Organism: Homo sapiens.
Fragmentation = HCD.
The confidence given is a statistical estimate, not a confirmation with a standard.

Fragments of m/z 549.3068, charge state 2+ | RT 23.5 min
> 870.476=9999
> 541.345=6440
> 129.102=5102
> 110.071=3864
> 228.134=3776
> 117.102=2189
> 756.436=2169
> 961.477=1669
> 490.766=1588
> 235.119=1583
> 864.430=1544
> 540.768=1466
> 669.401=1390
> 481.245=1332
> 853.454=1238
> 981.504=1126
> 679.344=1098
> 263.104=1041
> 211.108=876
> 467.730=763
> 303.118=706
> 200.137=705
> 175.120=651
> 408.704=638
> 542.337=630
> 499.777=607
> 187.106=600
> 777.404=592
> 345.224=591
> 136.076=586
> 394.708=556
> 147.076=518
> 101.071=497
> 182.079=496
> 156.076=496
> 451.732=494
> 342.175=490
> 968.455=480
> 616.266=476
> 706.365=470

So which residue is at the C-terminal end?
Arginine, i.e. R.

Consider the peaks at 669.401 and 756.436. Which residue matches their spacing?
The spacing of 87.035 matches serine (S), whose residue mass is 87.032.

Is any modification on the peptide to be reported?
No reportable modification.

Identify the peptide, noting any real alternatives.
VQNSQPVAVR
Confidence: 99%
Other contenders: n/a

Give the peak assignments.
101.071 (imm. Q) | 175.120 (y1+) | 200.137 (a2+) | 211.108 (b2-NH3+) | 228.134 (b2+) | 342.175 (b3+) | 345.224 (y3+) | 490.766 (y9-H2O++) | 499.777 (y9++) | 541.345 (y5+) | 669.401 (y6+) | 756.436 (y7+) | 853.454 (y8-NH3+) | 870.476 (y8+) | 981.504 (y9-NH3+)

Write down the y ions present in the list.
y1, y3, y5, y6, y7, y8 and y9.

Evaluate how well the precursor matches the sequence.
We calculate m/z 549.3067, so the error is +0.1 ppm.